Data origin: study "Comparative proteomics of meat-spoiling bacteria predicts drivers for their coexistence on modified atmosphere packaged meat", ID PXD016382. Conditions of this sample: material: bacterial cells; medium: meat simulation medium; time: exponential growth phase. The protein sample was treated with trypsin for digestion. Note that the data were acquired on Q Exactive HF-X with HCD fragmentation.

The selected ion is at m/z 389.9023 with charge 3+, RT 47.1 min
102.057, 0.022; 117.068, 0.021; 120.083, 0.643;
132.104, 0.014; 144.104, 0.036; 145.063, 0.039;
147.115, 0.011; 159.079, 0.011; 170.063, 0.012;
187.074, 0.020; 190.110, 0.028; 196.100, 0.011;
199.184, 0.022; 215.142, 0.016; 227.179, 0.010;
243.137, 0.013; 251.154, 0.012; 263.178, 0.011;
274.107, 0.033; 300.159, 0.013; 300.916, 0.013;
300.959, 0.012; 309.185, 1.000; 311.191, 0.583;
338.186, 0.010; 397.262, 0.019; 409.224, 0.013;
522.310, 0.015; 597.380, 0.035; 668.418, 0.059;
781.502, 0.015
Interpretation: SGELLASIHIK, high
Mods: none
Chemical formula: C52H90N14O16
Calculated mass: 1166.6659 Da
Mass error: +16.4 ppm
Share of listed intensity explained: 9%
Bond coverage: 7 of 10
Taxon: Brochothrix thermosphacta
Neutral mass: 1166.685 Da
Order not fixed by the main ion series: S1-G2, S7-I8, H9-I10
Peak assignments:
102.057	E immonium
117.068	a2
145.063	b2
147.115	y1
274.107	b3
397.262	y3
597.380	y5
668.418	y6
781.502	y7